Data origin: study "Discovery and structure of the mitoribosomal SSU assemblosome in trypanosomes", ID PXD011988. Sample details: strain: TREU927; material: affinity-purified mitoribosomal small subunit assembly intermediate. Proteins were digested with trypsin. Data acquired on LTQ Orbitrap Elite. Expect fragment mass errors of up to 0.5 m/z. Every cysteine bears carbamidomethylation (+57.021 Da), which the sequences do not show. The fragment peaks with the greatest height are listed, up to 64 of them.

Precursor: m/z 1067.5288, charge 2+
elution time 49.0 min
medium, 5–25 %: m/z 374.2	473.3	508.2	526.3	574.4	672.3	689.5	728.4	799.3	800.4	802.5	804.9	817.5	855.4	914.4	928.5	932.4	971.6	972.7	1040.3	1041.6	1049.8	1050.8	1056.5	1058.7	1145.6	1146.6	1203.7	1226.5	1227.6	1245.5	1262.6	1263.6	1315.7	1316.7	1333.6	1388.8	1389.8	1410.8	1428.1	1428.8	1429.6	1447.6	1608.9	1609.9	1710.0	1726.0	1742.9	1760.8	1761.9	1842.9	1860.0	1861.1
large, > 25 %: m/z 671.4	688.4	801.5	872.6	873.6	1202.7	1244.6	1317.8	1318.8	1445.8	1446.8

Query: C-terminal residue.
Lysine, K.

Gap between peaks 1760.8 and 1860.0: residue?
Gap: 99.2 | Match: valine (V) | Residue mass: 99.1

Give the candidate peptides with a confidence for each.
1. GGFYTYGADGSSVALNTVVQK, probability 99%

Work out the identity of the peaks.
m/z 872.6: y8+
m/z 1445.8: y15+
m/z 1446.8: y15+ isotope
m/z 1202.7: y12+
m/z 1317.8: y13+
m/z 688.4: y6+
m/z 801.5: y7+
m/z 873.6: y8+ isotope
m/z 671.4: b6-H2O+
m/z 1318.8: y13+ isotope
m/z 1244.6: b13-H2O+
m/z 971.6: y9+
m/z 1203.7: y12+ isotope
m/z 799.3: b8-H2O+
m/z 1608.9: y16+
m/z 374.2: y3+
m/z 1058.7: y10+
m/z 1145.6: y11+
m/z 1262.6: b13+
m/z 689.5: y6+ isotope
m/z 932.4: b9+
m/z 1245.5: b13-H2O+ isotope
m/z 1428.8: y15-NH3+
m/z 508.2: b5-H2O+
m/z 1609.9: y16+ isotope
m/z 1333.6: b14+
m/z 1388.8: y14+
m/z 1389.8: y14+ isotope
m/z 914.4: b9-H2O+
m/z 817.5: b8+
m/z 1761.9: b18+ isotope
m/z 574.4: y5+
m/z 1760.8: b18+
m/z 1315.7: b14-H2O+
m/z 802.5: y7+ isotope
m/z 800.4: b8-H2O+ isotope
m/z 672.3: b6-H2O+ isotope
m/z 972.7: y9+ isotope
m/z 855.4: y17++ or y8-NH3+
m/z 1710.0: y17+
m/z 1146.6: y11+ isotope
m/z 1861.1: b19+ isotope
m/z 1429.6: y15-NH3+ isotope
m/z 804.9: y16++
m/z 526.3: b5+
m/z 473.3: y4+
m/z 1860.0: b19+
m/z 728.4: b7-H2O+
m/z 1263.6: b13+ isotope
m/z 1742.9: b18-H2O+
m/z 1316.7: b14-H2O+ isotope
m/z 1842.9: b19-NH3+

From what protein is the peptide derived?
3-hydroxyacyl-CoA dehydrogenase C-terminal domain-containing protein (Tb10.70.3190, Q38BJ2), residues 1051 to 1071.

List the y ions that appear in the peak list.
y3, y4, y5, y6, y7, y8, y9, y10, y11, y12, y13, y14, y15, y16 and y17.

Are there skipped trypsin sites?
None.

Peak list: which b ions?
b5, b8, b9, b13, b14, b18 and b19.